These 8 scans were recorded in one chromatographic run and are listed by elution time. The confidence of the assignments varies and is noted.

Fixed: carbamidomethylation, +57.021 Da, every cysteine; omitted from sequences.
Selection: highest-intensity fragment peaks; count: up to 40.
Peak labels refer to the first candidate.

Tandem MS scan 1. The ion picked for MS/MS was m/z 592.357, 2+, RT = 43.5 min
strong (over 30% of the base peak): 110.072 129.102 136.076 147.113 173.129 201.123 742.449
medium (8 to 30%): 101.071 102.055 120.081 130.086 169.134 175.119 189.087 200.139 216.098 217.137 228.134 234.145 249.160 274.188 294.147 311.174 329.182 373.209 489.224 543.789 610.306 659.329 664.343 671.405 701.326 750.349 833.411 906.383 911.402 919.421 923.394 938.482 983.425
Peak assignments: no assignments
Top candidate: unassigned

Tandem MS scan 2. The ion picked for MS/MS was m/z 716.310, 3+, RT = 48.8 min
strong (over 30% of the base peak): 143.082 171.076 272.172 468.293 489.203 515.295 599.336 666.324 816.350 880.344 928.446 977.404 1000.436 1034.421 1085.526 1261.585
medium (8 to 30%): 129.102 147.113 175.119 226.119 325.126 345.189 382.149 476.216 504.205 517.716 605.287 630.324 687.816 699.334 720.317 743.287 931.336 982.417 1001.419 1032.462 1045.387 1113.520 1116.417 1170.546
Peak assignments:
147.113	y(1) +K
605.287	y(6)
720.317	y(7) +D
880.344	y(8) +C
977.404	y(9) +P
489.203	y(9)^2
1034.421	y(10) +G
517.716	y(10)^2
816.350	b(8)
1000.436	b(10) +PS
1113.520	b(11) +I
1170.546	b(12) +G
129.102	y(1)-H2O
982.417	b(10)-H2O
Top candidate: AS[Formyl]DADKEAPSIGPCDGSEGQK
Posterior probability: 35%

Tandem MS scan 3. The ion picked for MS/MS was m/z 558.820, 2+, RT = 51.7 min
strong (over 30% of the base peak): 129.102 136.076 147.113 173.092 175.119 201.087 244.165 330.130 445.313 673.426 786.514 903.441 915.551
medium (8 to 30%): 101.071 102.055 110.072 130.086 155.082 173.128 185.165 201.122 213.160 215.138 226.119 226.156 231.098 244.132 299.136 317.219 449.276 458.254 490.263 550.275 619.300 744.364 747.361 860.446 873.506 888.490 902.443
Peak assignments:
147.113	y(1) +K
317.219	y(3) +GL
445.313	y(4) +K
673.426	y(6) +LD
786.514	y(7) +I
915.551	y(8) +E
201.087	b(2) +AE
330.130	b(3) +E
129.102	y(1)-H2O
130.086	y(1)-NH3
449.276	y(8)-H2O^2
173.092	a(2)
102.055	imm E
Top candidate: AEEILDKGLK as its M+1 isotope
Posterior probability: 99%

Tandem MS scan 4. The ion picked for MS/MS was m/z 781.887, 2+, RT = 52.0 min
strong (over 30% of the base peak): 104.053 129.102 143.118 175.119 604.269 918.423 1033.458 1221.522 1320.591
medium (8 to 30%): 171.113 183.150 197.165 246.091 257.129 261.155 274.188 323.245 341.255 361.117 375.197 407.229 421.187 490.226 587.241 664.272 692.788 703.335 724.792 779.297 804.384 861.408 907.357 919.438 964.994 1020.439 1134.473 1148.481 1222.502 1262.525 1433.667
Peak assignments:
175.119	y(1) +R
421.187	y(3) +MD
664.272	y(5) +QD
779.297	y(6) +D
907.357	y(7) +Q
1020.439	y(8) +L
1221.522	y(10) +SN
1320.591	y(11) +V
1433.667	y(12) +L
341.255	b(3) +KLV
323.245	b(3)-H2O
104.053	imm M
Top candidate: KLVSNLQDQDMDR as its M+1 isotope
Posterior probability: 99%

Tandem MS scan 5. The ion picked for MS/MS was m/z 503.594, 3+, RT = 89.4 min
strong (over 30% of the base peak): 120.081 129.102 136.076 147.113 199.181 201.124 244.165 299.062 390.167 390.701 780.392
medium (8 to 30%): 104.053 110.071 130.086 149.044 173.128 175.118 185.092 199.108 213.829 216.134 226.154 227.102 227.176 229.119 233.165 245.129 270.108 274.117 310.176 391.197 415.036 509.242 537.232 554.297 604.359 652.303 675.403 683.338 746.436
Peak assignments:
147.113	y(1) +K
604.359	y(5)
675.403	y(6) +A
746.436	y(7) +A
270.108	b(3) +DPG
129.102	y(1)-H2O
130.086	y(1)-NH3
185.092	a(2)
136.076	imm Y
Top candidate: DPGYESIAAELSKK as its M+1 isotope
Posterior probability: 90%

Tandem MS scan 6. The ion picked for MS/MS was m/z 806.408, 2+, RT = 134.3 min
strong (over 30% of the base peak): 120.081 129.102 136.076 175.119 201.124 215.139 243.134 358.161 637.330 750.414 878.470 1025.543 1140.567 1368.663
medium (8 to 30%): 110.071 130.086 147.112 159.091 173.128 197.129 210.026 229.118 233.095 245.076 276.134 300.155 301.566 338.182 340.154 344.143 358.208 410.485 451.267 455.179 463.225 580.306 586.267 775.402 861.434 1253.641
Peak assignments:
175.119	y(1) +R
338.182	y(2) +Y
451.267	y(3) +L
580.306	y(4) +E
637.330	y(5) +G
750.414	y(6) +I
878.470	y(7) +Q
1025.543	y(8) +F
1140.567	y(9) +D
1253.641	y(10) +L
1368.663	y(11) +D
243.134	b(2) +LE
358.161	b(3) +D
586.267	b(5) +LD
861.434	y(7)-NH3
340.154	b(3)-H2O
215.139	a(2)
201.124	internal DL-CO
229.118	internal DL
245.076	internal ED
276.134	internal FQ
300.155	internal IGE
344.143	internal DLD
120.081	imm F
136.076	imm Y
Top candidate: LEDLDFQIGELYR as its M+1 isotope
Posterior probability: 99%

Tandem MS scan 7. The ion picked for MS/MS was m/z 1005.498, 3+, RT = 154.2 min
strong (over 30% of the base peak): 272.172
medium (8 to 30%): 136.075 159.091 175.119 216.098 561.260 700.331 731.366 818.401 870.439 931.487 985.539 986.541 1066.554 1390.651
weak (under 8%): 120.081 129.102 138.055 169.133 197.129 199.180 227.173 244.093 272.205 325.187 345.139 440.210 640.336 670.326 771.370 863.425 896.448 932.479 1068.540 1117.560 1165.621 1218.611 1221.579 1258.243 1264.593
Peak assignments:
175.119	y(1) +R
272.172	y(2) +P
561.260	y(5) +SSD
731.366	y(7) +GI
818.401	y(8) +S
931.487	y(9) +I
1117.560	y(10) +W
1218.611	y(11) +T
1390.651	y(13) +GD
870.439	b(8)
1066.554	b(10) +PV
1165.621	b(11) +V
169.133	internal PV-CO
197.129	internal PV
216.098	internal QD-CO
244.093	internal QD
325.187	internal PVQ
440.210	internal PVQD
700.331	internal PVQDM[Oxidation]L
159.091	imm W
Top candidate: VAPVQDM[Oxidation]LPVVTN[Deamidated]EIGDTWISGISSDPR as its M+1 isotope
Posterior probability: 80%
Also possible: VAPVQDM[Oxidation]LPVVTNEIGDTWISGISSDPR as its M+2 isotope (10%)
A deamidated peptide is hard to tell from a heavier isotope of the unmodified one.

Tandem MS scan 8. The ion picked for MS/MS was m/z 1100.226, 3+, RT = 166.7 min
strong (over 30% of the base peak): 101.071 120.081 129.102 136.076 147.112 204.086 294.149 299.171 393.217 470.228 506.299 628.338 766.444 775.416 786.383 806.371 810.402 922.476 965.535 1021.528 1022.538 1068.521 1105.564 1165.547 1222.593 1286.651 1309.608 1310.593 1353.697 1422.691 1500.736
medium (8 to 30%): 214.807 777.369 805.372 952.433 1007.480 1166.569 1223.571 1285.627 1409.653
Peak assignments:
147.112	y(1) +K
294.149	y(2) +M[Oxidation]
393.217	y(3) +V
506.299	y(4) +L
766.444	y(6) +FL
965.535	y(8) +AQ
1353.697	y(11) +SN[Deamidated]W
1500.736	y(12) +F
299.171	b(3) +VAQ
922.476	b(8)
1021.528	b(9) +V
129.102	y(1)-H2O
1105.564	b(10)-NH3
777.369	b(15)-NH3^2
1007.480	b(19)-H2O^2
101.071	imm Q
120.081	imm F
136.076	imm Y
1022.538	b(9) M+1
Top candidate: VAQFPHELVTYGGNGQVFSN[Deamidated]WAQFLLVM[Oxidation]K as its M+1 isotope
Posterior probability: 50%
Also possible: VAQFPHELVTYGGNGQVFSNWAQFLLVM[Oxidation]K as its M+2 isotope (30%)
A deamidated peptide is hard to tell from a heavier isotope of the unmodified one.

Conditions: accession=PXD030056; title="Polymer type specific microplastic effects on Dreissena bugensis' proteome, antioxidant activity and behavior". organism=Dreissena rostriformis bugensis. Protein digestion was performed with trypsin. The mass spectrometer was Q Exactive HF-X.